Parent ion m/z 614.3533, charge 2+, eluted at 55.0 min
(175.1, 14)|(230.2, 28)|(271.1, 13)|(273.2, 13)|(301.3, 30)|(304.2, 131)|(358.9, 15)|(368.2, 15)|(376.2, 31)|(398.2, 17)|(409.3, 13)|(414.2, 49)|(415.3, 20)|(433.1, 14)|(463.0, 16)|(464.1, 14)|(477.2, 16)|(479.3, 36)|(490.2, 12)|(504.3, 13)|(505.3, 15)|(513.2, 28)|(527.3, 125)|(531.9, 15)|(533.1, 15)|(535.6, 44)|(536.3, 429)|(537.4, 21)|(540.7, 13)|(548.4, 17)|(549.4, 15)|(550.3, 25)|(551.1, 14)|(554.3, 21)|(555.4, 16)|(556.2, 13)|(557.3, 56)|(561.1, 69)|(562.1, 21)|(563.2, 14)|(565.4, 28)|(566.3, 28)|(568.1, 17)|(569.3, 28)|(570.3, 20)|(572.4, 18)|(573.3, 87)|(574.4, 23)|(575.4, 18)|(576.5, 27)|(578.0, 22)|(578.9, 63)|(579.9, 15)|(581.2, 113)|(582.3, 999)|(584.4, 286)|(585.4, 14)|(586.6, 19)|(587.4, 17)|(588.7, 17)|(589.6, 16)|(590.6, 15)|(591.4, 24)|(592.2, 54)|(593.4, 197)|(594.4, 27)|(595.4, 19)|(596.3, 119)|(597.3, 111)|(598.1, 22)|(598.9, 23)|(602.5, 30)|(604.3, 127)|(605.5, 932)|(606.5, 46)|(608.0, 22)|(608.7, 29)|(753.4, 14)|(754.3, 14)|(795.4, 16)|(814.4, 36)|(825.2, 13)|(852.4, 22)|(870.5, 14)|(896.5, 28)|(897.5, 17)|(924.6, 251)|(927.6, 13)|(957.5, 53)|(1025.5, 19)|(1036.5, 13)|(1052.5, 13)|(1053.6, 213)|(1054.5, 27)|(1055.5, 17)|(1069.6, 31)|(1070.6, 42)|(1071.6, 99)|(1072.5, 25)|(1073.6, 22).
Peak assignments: 304.2 [y2 +ER], 814.4 [y6], 301.3 [b1 +(tmt)-A], 414.2 [b2 +L], 924.6 [b6], 1053.6 [b7 +E], 527.3 [b7^2+], 896.5 [a6], 605.5 [precursor-H2O^2+], 1054.5 [b7 M+1]
Matches: {"(tmt)-ALPQREER": "near certain, 99%"}
Molecular formula: C49[13C]4H91N16[15N]O16; Bonds covered: 4 of 7; Protein match: ATPase family AAA domain-containing protein 3A (Atad3a, Q3KRE0); Organism: Rattus norvegicus; Precursor neutral mass: 1226.692 Da; Specificity: one end was not made by the enzyme; Residues the ladder does not order: P3-E6

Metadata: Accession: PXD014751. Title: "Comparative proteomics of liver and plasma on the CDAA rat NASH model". Derived from Rattus norvegicus. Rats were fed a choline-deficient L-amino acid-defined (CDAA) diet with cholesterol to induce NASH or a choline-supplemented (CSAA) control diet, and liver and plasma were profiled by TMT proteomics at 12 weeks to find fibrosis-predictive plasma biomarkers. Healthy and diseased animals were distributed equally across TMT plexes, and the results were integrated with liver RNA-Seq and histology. Experimental condition: strain: Han Wistar (RjHan:WI); time: 12 weeks on diet; diet: CDAA and CSAA animals mixed in one TMT plex. The peptides come from proteins digested with trypsin. Fragment spectra were generated by CID and measured on Orbitrap Fusion Lumos. Fragments were measured at unit resolution, so match them within 0.5 m/z.